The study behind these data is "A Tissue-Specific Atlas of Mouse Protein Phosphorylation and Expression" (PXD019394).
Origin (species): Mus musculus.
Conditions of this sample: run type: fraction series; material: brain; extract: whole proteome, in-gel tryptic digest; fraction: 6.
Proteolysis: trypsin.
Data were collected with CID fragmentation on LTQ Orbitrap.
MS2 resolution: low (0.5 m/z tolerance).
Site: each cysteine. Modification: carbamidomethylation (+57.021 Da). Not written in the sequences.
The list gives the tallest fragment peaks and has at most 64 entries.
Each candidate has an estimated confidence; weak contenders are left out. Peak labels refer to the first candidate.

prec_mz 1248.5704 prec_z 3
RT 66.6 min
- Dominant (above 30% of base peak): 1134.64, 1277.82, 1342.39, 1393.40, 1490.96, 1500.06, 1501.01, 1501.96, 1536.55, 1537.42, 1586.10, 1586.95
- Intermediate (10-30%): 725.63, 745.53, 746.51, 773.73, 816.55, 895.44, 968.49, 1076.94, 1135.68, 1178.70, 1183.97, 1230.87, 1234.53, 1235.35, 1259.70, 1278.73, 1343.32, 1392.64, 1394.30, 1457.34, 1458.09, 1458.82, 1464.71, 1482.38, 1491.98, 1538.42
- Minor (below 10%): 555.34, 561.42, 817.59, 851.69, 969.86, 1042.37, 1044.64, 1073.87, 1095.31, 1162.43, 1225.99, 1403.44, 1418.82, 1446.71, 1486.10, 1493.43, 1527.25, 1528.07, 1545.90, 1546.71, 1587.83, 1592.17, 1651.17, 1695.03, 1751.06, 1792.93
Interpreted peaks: 561.42 is y5 | 745.53 is y7 +PS | 816.55 is y8 +A | 1044.64 is y10 +DL | 725.63 is y13++ +Q[Deamidated]FE | 1076.94 is y19++ | 1134.64 is y20++ +D | 1183.97 is y21++ +V | 1234.53 is y22++ +T | 1342.39 is y24++ +ES | 1393.40 is y25++ +T | 1458.09 is y26++ +E | 1501.01 is y27++ +S | 1536.55 is y28++ +A | 1586.10 is y29++ +V | 1651.17 is y30++ +E | 1464.71 is b26++ | 1500.06 is b27++ +A | 1592.17 is b29++ +PS | 555.34 is b5-H2O | 1042.37 is b10-H2O | 1277.82 is y23++ or b23-NH3++ | 817.59 is y8 13C
Top candidate: ELNSEVASETESTVDSEFSRPQ[Deamidated]FEDLAPSPTSEK
Probability: 0.85
Alternatives: something unlisted 0.15
PTMs: deamidation on Q22
Formula: C158H243N39O66
Theoretical neutral mass: 3742.6857 Da
Precursor mass error: +1.0 ppm
Bond coverage: 16 of 33
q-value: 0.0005
Species: Mus musculus
Order not shown by the fragments: E1-S4, E11-S12, S16-P21, Q22-E24, D25-L26, P28-S29, P30-K34